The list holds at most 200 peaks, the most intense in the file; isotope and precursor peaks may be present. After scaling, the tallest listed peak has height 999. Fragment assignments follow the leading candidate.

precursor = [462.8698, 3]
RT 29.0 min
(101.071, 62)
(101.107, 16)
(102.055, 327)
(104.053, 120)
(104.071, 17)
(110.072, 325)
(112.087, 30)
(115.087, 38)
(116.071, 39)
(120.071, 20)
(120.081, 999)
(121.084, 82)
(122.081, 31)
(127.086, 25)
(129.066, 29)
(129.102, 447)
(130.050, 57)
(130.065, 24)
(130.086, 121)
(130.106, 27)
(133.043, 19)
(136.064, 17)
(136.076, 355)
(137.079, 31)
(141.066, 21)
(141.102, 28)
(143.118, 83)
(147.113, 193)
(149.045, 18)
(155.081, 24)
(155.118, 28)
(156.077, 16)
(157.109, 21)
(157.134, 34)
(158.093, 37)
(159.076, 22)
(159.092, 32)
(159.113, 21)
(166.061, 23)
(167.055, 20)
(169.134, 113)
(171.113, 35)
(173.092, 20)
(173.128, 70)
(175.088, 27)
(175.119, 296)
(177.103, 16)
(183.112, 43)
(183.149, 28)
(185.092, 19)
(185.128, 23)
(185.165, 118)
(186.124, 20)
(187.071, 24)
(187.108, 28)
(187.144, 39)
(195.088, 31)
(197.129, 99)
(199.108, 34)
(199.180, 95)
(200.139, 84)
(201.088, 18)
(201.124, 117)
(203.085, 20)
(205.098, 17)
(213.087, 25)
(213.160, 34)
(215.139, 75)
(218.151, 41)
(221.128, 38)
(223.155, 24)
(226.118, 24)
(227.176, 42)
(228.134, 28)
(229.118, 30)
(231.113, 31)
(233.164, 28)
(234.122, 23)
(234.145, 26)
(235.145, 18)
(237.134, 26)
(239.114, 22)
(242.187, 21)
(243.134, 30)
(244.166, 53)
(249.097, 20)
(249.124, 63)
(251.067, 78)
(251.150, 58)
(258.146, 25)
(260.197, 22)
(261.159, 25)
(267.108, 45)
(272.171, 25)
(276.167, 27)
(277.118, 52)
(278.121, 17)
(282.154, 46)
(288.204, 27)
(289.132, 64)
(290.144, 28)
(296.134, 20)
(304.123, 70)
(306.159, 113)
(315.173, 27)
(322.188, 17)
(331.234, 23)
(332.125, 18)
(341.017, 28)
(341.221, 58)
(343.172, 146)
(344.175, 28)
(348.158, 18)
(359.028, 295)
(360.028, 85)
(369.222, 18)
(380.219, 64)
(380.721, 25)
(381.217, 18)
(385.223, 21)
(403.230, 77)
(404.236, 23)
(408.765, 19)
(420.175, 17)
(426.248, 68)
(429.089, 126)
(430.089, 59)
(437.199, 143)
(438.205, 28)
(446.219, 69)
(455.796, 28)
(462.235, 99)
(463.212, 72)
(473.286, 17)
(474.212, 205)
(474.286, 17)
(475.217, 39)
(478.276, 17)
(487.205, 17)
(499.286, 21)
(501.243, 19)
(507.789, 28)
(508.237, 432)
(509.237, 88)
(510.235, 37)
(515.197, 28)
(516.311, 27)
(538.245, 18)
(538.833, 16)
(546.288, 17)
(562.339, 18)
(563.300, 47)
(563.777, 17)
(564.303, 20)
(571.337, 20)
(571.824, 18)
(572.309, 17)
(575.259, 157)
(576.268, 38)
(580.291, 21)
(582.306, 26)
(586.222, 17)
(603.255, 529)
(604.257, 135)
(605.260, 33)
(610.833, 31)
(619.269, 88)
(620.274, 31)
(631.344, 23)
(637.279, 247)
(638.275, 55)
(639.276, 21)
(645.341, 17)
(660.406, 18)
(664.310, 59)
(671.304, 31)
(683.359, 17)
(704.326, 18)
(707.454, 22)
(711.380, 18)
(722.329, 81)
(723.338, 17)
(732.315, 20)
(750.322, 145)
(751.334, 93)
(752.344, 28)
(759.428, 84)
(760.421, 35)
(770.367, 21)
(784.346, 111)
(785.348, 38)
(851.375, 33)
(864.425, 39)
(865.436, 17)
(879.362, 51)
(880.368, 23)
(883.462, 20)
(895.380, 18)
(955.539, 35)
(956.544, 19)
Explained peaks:
* 102.055 = immonium E
* 104.053 = immonium M
* 112.087 = immonium R-NH3
* 120.081 = immonium F
* 121.084 = immonium F iso1
* 157.109 = y1-H2O+
* 158.093 = y1-NH3+
* 175.119 = y1+
* 289.132 = y2-NH3+
* 306.159 = y2+
* 315.173 = a3+
* 332.125 = internal EAM
* 343.172 = b3+
* 344.175 = b3+ iso1
* 420.175 = y3-NH3+
* 437.199 = y3+
* 438.205 = y3+ iso1
* 446.219 = a4+
* 474.212 = b4+
* 475.217 = b4+ iso1
* 508.237 = y4+
* 509.237 = y4+ iso1
* 510.235 = y4+ iso2
* 575.259 = a5+
* 603.255 = b5+
* 604.257 = b5+ iso1
* 605.260 = b5+ iso2
* 619.269 = y5-H2O+
* 620.274 = y5-H2O+ iso1
* 637.279 = y5+
* 722.329 = a6+
* 723.338 = a6+ iso1
* 732.315 = b6-H2O+
* 750.322 = b6+
* 784.346 = y6+
* 785.348 = y6+ iso1
* 851.375 = a7+
* 879.362 = b7+
* 880.368 = b7+ iso1
* 895.380 = y7-H2O+
Best candidate: RGEMEFEAMMR, probability 0.99
Chemical formula: C56H91N17O18S3
Theoretical neutral mass: 1385.5890 Da
Explained intensity: 42%
Bond coverage: 8 of 10
Neutral mass: 1385.588 Da
Order taken from the database: R1-E3

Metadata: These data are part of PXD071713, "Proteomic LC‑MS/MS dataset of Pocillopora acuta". The sample analysed here came from Pocillopora acuta. Proteins were subjected to digestion with trypsin. How were the spectra acquired? On Q Exactive HF, using HCD.